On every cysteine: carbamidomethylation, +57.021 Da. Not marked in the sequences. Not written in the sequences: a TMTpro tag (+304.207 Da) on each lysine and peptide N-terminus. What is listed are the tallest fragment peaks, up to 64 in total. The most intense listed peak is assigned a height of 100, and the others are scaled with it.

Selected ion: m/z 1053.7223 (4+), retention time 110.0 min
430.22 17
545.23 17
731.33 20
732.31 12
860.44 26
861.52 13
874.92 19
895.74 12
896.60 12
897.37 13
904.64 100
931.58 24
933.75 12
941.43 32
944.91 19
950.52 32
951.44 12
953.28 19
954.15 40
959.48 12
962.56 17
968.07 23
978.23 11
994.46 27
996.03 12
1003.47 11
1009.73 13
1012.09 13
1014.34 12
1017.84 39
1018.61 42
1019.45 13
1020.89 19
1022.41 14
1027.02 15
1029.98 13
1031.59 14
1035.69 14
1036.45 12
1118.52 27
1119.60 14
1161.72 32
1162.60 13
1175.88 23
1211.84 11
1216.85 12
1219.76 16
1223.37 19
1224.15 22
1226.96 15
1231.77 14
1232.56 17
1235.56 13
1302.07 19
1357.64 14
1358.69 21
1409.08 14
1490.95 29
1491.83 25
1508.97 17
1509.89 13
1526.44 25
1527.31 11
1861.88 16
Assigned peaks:
430.22: y(4)
545.23: y(5)
731.33: y(6)
732.31: y(6) M+1
860.44: y(7)
861.52: y(7) M+1
941.43: y(8)-H2O
959.48: y(8)
962.56: y(25)³⁺
1118.52: b(18)²⁺
1211.84: y(21)²⁺
1232.56: y(11)
1490.95: b(24)²⁺
1526.44: b(25)²⁺ or y(13)
Best candidate: SM(+15.99)N(+0.98)GALAFVDTSDCTVMNIAEHYMASDVEWDPTGR [possible, 50%] / SMN(+0.98)GALAFVDTSDCTVM(+15.99)NIAEHYMASDVEWDPTGR [unlikely, 35%]
These differ only in where the modification sits.
Measured neutral mass: 4210.860 Da

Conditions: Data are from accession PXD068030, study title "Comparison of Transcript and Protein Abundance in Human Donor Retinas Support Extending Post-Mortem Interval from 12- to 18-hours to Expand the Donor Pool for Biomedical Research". Taxon: Homo sapiens. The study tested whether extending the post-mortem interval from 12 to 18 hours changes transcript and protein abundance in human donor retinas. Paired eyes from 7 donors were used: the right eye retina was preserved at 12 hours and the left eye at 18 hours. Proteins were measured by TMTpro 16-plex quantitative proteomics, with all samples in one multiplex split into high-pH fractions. Conditions of this sample: material: retina (macular punch inferior to fovea); mixed in multiplex: post-mortem interval 12 h and 18 h, 7 donors; fraction: high pH fraction 23% acetonitrile. Proteins were proteolysed with trypsin. MS instrument: Orbitrap Eclipse | fragmentation: CID. MS2 resolution: low (0.5 m/z tolerance).